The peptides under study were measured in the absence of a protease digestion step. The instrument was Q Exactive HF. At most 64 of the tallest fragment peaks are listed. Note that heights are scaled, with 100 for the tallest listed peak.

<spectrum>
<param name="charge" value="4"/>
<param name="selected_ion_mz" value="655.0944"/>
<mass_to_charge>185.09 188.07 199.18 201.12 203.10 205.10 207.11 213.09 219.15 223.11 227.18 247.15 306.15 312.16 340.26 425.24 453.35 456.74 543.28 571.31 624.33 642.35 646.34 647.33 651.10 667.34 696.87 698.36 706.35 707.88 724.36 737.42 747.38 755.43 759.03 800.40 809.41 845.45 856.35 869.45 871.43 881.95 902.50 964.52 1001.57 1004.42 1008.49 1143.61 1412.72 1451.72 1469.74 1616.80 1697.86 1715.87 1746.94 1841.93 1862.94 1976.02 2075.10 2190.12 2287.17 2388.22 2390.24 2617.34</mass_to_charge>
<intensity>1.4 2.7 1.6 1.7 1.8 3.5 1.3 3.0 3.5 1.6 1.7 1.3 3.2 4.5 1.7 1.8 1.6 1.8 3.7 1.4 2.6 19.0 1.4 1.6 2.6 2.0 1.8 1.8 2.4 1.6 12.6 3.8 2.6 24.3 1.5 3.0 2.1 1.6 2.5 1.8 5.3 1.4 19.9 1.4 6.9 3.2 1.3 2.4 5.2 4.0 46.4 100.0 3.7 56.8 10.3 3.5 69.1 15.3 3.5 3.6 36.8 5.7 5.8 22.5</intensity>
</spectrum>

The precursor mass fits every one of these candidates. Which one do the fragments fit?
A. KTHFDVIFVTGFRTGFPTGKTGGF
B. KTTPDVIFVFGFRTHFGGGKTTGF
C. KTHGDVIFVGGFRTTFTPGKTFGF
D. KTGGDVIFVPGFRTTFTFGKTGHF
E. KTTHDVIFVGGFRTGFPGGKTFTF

B

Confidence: 0.99
Matched peaks:
internal PD-CO 185.09
internal TT 203.10
y2-H2O 205.10
internal PD 213.09
internal FV-CO 219.15
y2 223.11
internal FV 247.15
y3-H2O 306.15
internal PDV 312.16
internal PDVI 425.24
b5 543.28
b6-H2O 624.33
b6 642.35
y7 667.34
y8-H2O 706.35
y8 724.36
b7-H2O 737.42
b7 755.43
y15-NH3++ 800.40
y9 871.43
b8 902.50
b9 1001.57
y10 1008.49
y13 1412.72
y14-H2O 1451.72
y14 1469.74
y15 1616.80
y16-H2O 1697.86
y16 1715.87
b15 1746.94
y17 1862.94
y18 1976.02
y19 2075.10
y20 2190.12
y21 2287.17
y22 2388.22